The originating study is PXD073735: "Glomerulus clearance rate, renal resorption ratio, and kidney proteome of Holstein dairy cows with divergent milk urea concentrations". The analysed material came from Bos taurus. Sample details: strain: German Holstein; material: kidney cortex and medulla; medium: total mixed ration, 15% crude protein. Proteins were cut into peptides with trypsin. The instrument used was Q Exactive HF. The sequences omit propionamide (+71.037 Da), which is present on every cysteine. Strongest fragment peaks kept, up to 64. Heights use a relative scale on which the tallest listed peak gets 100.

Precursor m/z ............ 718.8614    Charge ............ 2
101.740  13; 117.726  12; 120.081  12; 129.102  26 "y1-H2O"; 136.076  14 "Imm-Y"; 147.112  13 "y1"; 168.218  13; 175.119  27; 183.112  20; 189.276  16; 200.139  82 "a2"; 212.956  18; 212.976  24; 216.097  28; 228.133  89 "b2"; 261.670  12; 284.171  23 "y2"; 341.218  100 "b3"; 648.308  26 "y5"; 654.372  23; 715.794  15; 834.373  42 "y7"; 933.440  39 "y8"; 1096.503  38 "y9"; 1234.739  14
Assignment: NLLYVADSYNHK [99%]
Monoisotopic mass: 1435.7096 Da
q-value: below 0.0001
Protein match: NHL repeat-containing protein 2 (NHLRC2, A4IF69)
Residues: 487-498
Protein's organism: Bos taurus
Order not fixed by the main ion series: N1-L2, A6-D7, S8-N10